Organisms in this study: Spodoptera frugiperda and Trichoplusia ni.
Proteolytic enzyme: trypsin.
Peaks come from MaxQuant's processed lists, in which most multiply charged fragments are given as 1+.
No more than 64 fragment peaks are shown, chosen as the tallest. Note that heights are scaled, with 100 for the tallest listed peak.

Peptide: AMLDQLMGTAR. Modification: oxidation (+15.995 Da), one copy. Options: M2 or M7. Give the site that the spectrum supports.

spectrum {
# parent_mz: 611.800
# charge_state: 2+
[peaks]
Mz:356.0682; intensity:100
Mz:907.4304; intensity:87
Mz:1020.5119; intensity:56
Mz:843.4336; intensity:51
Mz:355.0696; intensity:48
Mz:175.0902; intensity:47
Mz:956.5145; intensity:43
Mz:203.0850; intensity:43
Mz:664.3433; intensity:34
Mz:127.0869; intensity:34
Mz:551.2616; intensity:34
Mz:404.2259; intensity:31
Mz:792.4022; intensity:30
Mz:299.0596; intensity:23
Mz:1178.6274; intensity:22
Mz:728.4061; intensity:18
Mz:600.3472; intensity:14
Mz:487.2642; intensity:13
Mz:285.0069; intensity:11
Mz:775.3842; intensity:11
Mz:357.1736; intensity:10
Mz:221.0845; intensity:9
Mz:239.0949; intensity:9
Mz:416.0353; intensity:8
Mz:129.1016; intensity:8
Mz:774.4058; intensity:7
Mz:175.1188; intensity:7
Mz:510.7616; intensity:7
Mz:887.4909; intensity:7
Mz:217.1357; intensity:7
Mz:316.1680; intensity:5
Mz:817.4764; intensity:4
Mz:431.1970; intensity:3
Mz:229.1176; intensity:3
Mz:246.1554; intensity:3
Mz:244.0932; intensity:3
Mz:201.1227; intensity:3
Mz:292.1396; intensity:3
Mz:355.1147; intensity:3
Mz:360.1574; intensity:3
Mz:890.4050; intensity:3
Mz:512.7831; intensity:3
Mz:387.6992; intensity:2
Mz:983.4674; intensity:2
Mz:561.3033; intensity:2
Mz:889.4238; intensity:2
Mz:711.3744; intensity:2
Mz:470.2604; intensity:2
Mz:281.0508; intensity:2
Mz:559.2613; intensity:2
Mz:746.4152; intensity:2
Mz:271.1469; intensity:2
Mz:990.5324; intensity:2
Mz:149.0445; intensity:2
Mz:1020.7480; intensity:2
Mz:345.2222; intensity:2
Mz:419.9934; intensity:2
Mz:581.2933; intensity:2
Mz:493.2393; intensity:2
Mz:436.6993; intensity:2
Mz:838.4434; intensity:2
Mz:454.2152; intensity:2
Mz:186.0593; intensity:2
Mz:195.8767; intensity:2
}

The modification is placed on M7, which gives AMLDQLM[Oxidation]GTAR. b2+ at 203.0850, y8+ at 907.4304 and y9+ at 1020.5119: consistent with M7, not with M2.

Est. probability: 99%
Fragment assignments: 175.0902: a2+, 175.1188: y1+, 201.1227: LD-CO internal, 203.0850: b2+, 229.1176: LD internal, 244.0932: DQ internal, 246.1554: y2+, 316.1680: b3+, 357.1736: LDQ internal, 360.1574: MLD internal, 387.6992: y7-H2O++, 404.2259: y4+, 431.1970: b4+, 454.2152: y8++, 470.2604: LDQL internal, 487.2642: y5-CH4SO+, 510.7616: y9++, 551.2616: y5+, 559.2613: b5+, 600.3472: y6-CH4SO+, 664.3433: y6+, 728.4061: y7-CH4SO+, 775.3842: y7-NH3+, 792.4022: y7+, 843.4336: y8-CH4SO+, 889.4238: y8-H2O+, 890.4050: y8-NH3+, 907.4304: y8+, 956.5145: y9-CH4SO+, 1020.5119: y9+